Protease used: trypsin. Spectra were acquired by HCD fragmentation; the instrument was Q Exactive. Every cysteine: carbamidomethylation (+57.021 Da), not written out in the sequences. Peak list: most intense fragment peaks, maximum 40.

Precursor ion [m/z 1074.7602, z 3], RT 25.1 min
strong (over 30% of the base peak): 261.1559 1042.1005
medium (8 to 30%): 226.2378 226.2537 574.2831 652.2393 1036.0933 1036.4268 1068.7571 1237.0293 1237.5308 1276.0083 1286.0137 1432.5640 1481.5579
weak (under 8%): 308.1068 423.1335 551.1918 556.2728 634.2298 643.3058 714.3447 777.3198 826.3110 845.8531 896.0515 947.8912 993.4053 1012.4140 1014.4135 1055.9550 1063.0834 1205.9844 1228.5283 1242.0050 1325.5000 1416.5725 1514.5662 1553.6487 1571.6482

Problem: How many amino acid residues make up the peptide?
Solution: 27 residues.

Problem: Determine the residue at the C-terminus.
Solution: Lysine, i.e. K.

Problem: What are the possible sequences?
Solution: FCDQTPHQGEENKHGEEEEEAS[Phospho]PTDNK, high

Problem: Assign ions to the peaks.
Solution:
precursor-H3PO4 3+: 1042.1005
y2: 261.1559
y5: 574.2831
y22-H3PO4 2+ M+1: 1237.5308
b22-H3PO4 2+: 1276.0083
precursor-H2O 3+: 1068.7571
b25 2+: 1481.5579
y22-H3PO4 2+: 1237.0293
b5: 652.2393
y22 2+: 1286.0137
b25-H3PO4 2+: 1432.5640
b2: 308.1068
b13-H2O 2+: 777.3198
b14-H2O 2+: 845.8531
b13: 1571.6482
b3: 423.1335
b8: 1014.4135
y14 2+: 826.3110
b5-H2O: 634.2298
b17 2+: 1012.4140
y5-H2O: 556.2728
b16 2+: 947.8912
b20 2+: 1205.9844
y13-H3PO4: 1416.5725
b4: 551.1918
y6-H3PO4: 643.3058
b13-H2O: 1553.6487
y13: 1514.5662
y7-H3PO4: 714.3447

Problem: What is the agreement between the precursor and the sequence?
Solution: m/z calculated: 1074.7578. Resulting error: +2.2 ppm.

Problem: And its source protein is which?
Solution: (thale cress) hypothetical protein (AT9943_LOCUS9846, A0A7G2EJ79), residues 102 to 128 (other genes whose proteins hold it: 2).